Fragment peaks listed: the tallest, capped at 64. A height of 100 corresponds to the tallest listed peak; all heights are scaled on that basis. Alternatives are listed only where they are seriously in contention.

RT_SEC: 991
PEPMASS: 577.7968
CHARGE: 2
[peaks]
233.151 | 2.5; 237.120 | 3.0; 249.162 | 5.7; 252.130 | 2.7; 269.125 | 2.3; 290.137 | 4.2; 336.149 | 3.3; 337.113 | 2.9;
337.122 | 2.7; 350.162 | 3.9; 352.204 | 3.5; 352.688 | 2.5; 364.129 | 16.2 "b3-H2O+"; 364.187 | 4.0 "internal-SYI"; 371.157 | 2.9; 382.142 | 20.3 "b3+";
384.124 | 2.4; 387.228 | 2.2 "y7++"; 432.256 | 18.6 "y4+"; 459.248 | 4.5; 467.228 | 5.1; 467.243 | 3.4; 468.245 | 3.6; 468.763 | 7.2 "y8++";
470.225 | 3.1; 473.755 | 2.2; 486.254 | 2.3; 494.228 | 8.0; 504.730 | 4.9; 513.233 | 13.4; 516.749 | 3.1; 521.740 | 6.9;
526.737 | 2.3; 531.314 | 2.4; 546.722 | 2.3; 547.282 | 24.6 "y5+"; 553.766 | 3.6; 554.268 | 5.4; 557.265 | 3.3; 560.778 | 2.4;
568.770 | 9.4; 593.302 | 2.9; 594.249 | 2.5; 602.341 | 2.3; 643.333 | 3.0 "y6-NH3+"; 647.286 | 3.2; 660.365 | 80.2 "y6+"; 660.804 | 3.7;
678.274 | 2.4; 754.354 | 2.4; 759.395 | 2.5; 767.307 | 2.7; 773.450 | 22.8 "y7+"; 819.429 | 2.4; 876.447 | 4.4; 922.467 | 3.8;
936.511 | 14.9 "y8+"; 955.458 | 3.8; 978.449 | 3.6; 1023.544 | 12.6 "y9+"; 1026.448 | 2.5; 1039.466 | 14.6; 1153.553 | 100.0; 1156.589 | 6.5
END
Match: MSYIIDSVAR
Confidence: very strong
Mods: none
Error: -0.9 ppm
Explained intensity: 43%
Bond coverage: 6 of 9
Taxon: Saccharomyces cerevisiae
Residues the ladder does not order: S7-R10

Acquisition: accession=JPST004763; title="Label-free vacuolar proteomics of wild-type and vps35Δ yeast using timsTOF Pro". Sample origin: Saccharomyces cerevisiae. The sample: strain: BY4741; material: isolated vacuoles; genotype: vps35 deletion; time: stationary phase. Proteins were cut into peptides with trypsin. The spectra were recorded on timsTOF Pro.